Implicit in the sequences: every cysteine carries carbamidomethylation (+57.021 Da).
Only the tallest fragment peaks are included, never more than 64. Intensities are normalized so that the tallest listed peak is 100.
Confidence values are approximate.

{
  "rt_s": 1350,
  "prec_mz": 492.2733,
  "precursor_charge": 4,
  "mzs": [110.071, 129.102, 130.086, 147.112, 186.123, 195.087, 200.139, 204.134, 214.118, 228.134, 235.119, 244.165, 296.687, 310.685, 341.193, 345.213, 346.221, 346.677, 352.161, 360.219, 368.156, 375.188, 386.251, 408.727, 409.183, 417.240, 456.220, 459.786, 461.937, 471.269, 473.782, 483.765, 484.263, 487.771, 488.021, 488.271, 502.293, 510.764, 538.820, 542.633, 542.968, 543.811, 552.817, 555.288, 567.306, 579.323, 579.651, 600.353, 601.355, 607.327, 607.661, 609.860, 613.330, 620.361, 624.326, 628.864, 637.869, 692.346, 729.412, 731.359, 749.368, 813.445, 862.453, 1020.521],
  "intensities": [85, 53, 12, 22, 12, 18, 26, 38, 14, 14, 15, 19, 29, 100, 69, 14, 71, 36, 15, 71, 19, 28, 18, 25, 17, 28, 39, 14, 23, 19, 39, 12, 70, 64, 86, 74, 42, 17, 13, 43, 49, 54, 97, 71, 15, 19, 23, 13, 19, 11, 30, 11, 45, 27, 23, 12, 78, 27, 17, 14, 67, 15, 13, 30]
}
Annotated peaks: 147.112 y1+ +K, 204.134 y2+ +G, 341.193 y3+ +H, 456.220 y4+ +D, 555.288 y5+ +V, 692.346 y6+ +H, 346.677 y6++, 749.368 y7+ +G, 375.188 y7++, 862.453 y8+ +I, 1020.521 y10+ +GT, 510.764 y10++, 567.306 y11++ +I, 624.326 y12++ +N, 386.251 b3+ +RTK, 620.361 b5+ +PH, 310.685 b5++, 360.219 b6++ +V, 417.240 b7++ +N, 473.782 b8++ +I, 502.293 b9++ +G, 552.817 b10++ +T, 637.869 b12++ +IG, 471.269 b13+++ +H, 813.445 b15++ +VD, 542.633 b15+++, 607.327 b17+++ +HG, 129.102 y1-H2O+, 130.086 y1-NH3+, 186.123 y2-H2O+, 731.359 y7-H2O+, 408.727 b7-NH3++, 543.811 b10-H2O++, 600.353 b11-H2O++, 628.864 b12-H2O++, 487.771 p-H2O++++, 488.021 p-NH3++++, 195.087 int GH, 200.139 int NI-CO, 214.118 int VN, 228.134 int NI, 235.119 int PH, 352.161 int HVD, 409.183 int GHVD, 110.071 imm H, 488.271 p-NH3++++ isotope, 542.968 b15+++ isotope
Best match: RTKPHVNIGTIGHVDHGK
Estimated confidence: 99%
Also possible: none
Modified residues: none; Calculated monoisotopic mass: 1965.0657 Da; Mass error: -0.8 ppm; Intensity explained: 80%; Protein match: Elongation factor Tu (tuf, A0A2G9IHV0); Taxon: Prevotella intermedia

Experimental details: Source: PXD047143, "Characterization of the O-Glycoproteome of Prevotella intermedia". The origin of the sample is Prevotella intermedia ATCC 25611 = DSM 20706. Recorded for this sample: strain: ATCC 25611. Peptides were produced with trypsin as the protease. Data acquired on Orbitrap Fusion Lumos.